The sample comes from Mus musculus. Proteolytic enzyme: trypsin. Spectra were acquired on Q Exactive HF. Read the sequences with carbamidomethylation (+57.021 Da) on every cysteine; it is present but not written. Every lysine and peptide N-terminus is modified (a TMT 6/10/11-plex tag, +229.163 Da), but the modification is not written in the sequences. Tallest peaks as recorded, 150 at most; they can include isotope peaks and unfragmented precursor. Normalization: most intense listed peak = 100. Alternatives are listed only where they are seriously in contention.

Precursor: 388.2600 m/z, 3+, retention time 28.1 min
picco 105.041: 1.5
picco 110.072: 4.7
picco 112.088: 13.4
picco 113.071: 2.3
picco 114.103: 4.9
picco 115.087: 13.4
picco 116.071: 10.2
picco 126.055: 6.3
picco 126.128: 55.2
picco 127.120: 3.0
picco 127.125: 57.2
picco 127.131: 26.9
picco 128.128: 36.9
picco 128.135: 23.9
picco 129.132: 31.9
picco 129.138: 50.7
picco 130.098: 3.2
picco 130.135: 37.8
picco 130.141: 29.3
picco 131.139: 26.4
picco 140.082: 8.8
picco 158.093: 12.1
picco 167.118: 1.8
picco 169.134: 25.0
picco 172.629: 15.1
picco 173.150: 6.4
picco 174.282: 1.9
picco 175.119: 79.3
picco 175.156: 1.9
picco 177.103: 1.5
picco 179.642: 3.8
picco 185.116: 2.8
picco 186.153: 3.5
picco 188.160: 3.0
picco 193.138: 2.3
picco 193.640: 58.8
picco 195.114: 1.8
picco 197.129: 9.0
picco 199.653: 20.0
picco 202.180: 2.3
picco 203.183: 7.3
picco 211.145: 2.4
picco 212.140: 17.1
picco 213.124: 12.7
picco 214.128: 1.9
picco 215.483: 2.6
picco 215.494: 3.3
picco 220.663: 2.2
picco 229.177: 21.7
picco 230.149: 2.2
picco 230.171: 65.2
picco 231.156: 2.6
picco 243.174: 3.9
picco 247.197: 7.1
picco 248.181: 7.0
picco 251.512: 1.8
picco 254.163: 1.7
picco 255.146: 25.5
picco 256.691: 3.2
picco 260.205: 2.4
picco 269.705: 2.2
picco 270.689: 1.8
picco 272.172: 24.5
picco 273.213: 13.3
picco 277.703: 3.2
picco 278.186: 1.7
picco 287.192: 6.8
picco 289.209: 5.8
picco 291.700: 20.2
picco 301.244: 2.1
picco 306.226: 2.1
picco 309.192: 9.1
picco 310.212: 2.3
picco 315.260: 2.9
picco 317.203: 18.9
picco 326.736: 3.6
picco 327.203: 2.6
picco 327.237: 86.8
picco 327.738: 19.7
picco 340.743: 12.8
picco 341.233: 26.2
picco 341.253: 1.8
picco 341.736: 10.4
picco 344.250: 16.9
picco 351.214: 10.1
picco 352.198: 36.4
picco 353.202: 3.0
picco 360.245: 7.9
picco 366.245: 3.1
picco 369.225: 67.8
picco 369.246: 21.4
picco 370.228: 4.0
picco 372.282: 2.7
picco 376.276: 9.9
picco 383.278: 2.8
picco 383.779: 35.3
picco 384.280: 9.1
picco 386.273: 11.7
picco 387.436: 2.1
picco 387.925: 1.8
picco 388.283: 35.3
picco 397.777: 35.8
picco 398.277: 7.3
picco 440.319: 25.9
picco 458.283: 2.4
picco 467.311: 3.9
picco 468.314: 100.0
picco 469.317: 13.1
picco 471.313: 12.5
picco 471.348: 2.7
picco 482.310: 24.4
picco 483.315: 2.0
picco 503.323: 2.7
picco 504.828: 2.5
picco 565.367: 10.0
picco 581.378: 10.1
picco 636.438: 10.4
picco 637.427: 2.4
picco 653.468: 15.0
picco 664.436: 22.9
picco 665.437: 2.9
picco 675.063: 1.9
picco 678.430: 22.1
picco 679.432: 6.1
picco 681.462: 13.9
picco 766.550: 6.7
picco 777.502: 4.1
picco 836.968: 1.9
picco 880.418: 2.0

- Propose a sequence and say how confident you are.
    RVPVIPPR (99%)

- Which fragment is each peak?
  b2-NH3 = 468.314; y1 = 175.119; y3 = 369.225; whole tag = 230.171; b1²⁺ = 193.640; reporter ion = 127.125; reporter ion = 126.128; reporter ion = 129.138; reporter ion = 130.135; reporter ion = 128.128; y3-NH3 = 352.198; b5²⁺ = 397.777; reporter ion = 129.132; reporter ion = 130.141; reporter ion = 127.131; reporter ion = 131.139; b4²⁺ = 341.233; y2-NH3 = 255.146; int VP-CO = 169.134; y2 = 272.172; y4 = 482.310; reporter ion = 128.135; b4-NH3 = 664.436; y6 = 678.430; b3²⁺ = 291.700; a4 = 653.468; b4 = 681.462; Imm-R-NH3 = 112.088; b2-NH3 iso1 = 469.317; y1-NH3 = 158.093; b1 = 386.273; b4²⁺ iso1 = 341.736; y5 = 581.378; y3-H2O = 351.214; b3-NH3 = 565.367; int VP = 197.129; b5²⁺ iso1 = 398.277; y6 iso1 = 679.432; y7 = 777.502; y3 iso1 = 370.228; b2²⁺ = 243.174; y3-NH3 iso1 = 353.202; reporter ion = 127.120; b4-NH3 iso1 = 665.437; y3²⁺ = 185.116; int IP = 211.145; int PVI = 310.212; y4 iso1 = 483.315; int PP = 195.114; int PP-CO = 167.118; y2-H2O = 254.163

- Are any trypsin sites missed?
  The count is 1, after R1.

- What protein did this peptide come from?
  Prolargin (Prelp, Q9JK53), residues 92 to 99.